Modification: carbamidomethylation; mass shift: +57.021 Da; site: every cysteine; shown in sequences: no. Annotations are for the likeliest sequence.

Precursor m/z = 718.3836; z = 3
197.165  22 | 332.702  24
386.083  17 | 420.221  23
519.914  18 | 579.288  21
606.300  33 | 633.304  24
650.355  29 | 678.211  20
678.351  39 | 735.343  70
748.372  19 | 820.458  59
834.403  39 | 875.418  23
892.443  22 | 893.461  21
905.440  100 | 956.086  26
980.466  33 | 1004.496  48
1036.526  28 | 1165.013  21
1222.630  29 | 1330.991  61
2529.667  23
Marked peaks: 420.221 y4 | 606.300 y5 | 735.343 y6 | 834.403 y7 | 905.440 y8 | 1004.496 y9 | 1036.526 b11
Proposed peptide: NPQPLTGLGSALVAVEWGSTR
Estimated probability: 0.90
PTMs: none
Chemical formula: C95H153N27O30
Precursor mass error: +0.6 ppm
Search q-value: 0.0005
Order not shown by the fragments: N1-A11, G18-R21

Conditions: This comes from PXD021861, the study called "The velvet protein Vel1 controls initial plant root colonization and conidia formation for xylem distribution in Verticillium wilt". Organism of origin: Verticillium dahliae JR2. Sample conditions: strain: JR2; material: mycelium; medium: potato dextrose medium; time: 72 h growth; extract: GFP-Trap affinity pull-down. Enzymatic digestion was performed using trypsin. What were the spectra measured on? Q Exactive HF. Peaks come from MaxQuant's processed lists, in which most multiply charged fragments are given as 1+.